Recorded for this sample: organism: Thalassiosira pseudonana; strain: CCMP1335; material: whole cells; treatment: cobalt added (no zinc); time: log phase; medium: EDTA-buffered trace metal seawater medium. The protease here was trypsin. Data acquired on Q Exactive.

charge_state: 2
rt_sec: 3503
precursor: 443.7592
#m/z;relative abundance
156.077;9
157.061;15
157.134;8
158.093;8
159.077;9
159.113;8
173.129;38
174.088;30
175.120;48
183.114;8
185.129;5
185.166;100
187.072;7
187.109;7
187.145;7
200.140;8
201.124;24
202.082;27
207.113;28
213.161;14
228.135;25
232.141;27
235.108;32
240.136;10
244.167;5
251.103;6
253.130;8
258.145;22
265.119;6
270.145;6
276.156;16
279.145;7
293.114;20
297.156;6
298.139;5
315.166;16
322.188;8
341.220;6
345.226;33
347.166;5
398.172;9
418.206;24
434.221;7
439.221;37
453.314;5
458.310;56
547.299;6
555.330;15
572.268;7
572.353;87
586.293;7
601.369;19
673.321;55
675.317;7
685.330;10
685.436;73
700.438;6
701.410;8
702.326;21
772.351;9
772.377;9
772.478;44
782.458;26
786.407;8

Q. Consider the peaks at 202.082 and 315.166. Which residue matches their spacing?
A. With a residue mass of 113.084, leucine or isoleucine (L/I) matches the gap of 113.084.

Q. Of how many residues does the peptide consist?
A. It has 8 residues.

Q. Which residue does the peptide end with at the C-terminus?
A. R, that is, arginine.

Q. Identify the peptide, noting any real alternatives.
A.
1. NSLNLIGR (confident)

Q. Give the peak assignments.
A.
y(1)-NH3 158.093
a(2) 174.088
y(1) 175.120
b(2) 202.082
y(2) 232.141
b(3)-H2O 297.156
b(3)-NH3 298.139
b(3) 315.166
internal LNL 341.220
y(3) 345.226
y(4) 458.310
y(5)-NH3 555.330
y(5) 572.353
y(6) 685.436
y(7) 772.478

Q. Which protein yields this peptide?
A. Carboxypeptidase (THAPSDRAFT_41521, B8C6S0, Thalassiosira pseudonana), residues 441 to 448 (not unique: other genes encoding it, 1).

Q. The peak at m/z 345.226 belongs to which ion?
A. Peak at m/z 345.226, assigned y(3): the last 3 residues (IGR), charge 1+.